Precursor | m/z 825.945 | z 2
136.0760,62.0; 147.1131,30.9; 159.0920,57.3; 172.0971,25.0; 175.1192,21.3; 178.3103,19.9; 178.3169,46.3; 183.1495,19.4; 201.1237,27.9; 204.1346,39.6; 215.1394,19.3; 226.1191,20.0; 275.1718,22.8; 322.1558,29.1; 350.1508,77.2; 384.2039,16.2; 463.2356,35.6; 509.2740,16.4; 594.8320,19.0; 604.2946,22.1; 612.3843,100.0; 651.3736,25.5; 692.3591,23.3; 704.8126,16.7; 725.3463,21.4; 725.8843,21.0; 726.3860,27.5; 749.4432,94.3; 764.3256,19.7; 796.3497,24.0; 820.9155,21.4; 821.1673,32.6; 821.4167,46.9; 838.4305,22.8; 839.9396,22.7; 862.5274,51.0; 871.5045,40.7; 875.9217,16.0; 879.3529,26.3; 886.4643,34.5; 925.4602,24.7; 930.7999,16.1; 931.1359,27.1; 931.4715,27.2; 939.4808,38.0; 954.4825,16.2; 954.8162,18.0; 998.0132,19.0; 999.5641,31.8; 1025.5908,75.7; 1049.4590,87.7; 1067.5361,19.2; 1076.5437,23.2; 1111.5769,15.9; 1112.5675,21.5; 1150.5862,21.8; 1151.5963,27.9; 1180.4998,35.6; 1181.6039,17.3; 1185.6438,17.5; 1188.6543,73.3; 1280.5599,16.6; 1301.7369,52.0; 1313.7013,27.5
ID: YWLYYLHPVLQR, 0.99
Formula: C83H115N19O17 | Intensity explained: 37% | Bonds covered: 7 of 11 | Protein: Beta-1,4-galactosyltransferase 1 (B4GALT1, P15291) | Organism: Homo sapiens | Neutral mass: 1649.875 Da | Order not fixed by the main ion series: Y1-W2, P8-Q11
Ions assigned:
136.0760,62.0 imm Y; 147.1131,30.9 unassigned; 159.0920,57.3 imm W; 172.0971,25.0 unassigned; 175.1192,21.3 y1; 178.3103,19.9 unassigned; 178.3169,46.3 unassigned; 183.1495,19.4 unassigned; 201.1237,27.9 unassigned; 204.1346,39.6 unassigned; 215.1394,19.3 unassigned; 226.1191,20.0 unassigned; 275.1718,22.8 unassigned; 322.1558,29.1 a2; 350.1508,77.2 b2; 384.2039,16.2 unassigned; 463.2356,35.6 b3; 509.2740,16.4 unassigned; 594.8320,19.0 y9^2; 604.2946,22.1 unassigned; 612.3843,100.0 y5; 651.3736,25.5 y10^2; 692.3591,23.3 unassigned; 704.8126,16.7 unassigned; 725.3463,21.4 unassigned; 725.8843,21.0 unassigned; 726.3860,27.5 unassigned; 749.4432,94.3 y6; 764.3256,19.7 unassigned; 796.3497,24.0 unassigned; 820.9155,21.4 unassigned; 821.1673,32.6 unassigned; 821.4167,46.9 unassigned; 838.4305,22.8 unassigned; 839.9396,22.7 unassigned; 862.5274,51.0 y7; 871.5045,40.7 unassigned; 875.9217,16.0 unassigned; 879.3529,26.3 unassigned; 886.4643,34.5 unassigned; 925.4602,24.7 unassigned; 930.7999,16.1 unassigned; 931.1359,27.1 unassigned; 931.4715,27.2 unassigned; 939.4808,38.0 unassigned; 954.4825,16.2 unassigned; 954.8162,18.0 unassigned; 998.0132,19.0 unassigned; 999.5641,31.8 unassigned; 1025.5908,75.7 y8; 1049.4590,87.7 unassigned; 1067.5361,19.2 unassigned; 1076.5437,23.2 unassigned; 1111.5769,15.9 unassigned; 1112.5675,21.5 unassigned; 1150.5862,21.8 unassigned; 1151.5963,27.9 unassigned; 1180.4998,35.6 unassigned; 1181.6039,17.3 unassigned; 1185.6438,17.5 unassigned; 1188.6543,73.3 y9; 1280.5599,16.6 unassigned; 1301.7369,52.0 y10; 1313.7013,27.5 unassigned

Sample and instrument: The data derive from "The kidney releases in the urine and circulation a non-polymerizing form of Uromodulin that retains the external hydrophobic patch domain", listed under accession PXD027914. The sample was obtained from Homo sapiens. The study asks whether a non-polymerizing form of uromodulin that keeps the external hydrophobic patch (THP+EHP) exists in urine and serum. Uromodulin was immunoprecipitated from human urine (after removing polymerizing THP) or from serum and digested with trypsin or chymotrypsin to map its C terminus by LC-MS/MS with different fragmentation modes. Recorded for this sample: method: Orbitrap Fusion Lumos, trypsin digest, EThcD. The peptides come from proteins digested with trypsin. Fragment ions were generated by HCD.